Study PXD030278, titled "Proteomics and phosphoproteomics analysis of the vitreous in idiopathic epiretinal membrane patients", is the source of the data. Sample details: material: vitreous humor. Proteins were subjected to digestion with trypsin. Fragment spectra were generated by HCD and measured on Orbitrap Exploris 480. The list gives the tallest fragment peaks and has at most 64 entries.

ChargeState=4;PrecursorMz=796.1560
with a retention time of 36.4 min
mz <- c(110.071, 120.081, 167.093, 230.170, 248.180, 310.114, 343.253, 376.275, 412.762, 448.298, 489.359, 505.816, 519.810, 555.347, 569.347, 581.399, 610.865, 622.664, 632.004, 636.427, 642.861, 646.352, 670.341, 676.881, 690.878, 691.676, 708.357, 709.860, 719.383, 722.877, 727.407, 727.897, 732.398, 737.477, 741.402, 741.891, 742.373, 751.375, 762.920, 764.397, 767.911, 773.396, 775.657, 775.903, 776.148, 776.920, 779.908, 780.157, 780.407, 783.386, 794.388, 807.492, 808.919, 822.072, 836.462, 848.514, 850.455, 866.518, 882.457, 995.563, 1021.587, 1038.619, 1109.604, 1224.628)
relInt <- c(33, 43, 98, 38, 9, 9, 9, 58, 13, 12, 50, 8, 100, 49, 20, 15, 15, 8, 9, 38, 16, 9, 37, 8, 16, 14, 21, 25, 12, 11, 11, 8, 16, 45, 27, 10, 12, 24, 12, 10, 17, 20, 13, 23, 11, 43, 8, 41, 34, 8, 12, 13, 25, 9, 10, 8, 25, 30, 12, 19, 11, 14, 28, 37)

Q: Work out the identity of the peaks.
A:
519.810 b7++
376.275 y1+
489.359 y2+
737.477 y4+
120.081 immonium F
780.157 p-CH4SO++++
636.427 y3+
230.170 whole tag
1224.628 y8+
780.407 p-CH4SO++++ M+1
110.071 immonium H
866.518 y5+
1109.604 y7+
808.919 b12++
709.860 y9++
569.347 b8++
773.396 b11++
995.563 y6+
642.861 b9++
581.399 b3-NH3+
691.676 b15+++
1038.619 b7+
807.492 b5-NH3+
412.762 b5++
882.457 b13++
1021.587 b7-NH3+
722.877 b10++
764.397 b11-H2O++
343.253 b1+
310.114 int H[+57.0215]D
848.514 y5-H2O+
783.386 y10++

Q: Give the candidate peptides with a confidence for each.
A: [+229.1629]-LVRPEVDVM[+15.9949]C[+57.0215]TAFH[+57.0215]DNEETFLK[+229.1629]
Confidence: 0.90
Other possibilities: none in contention

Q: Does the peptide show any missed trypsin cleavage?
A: Missed sites: 0.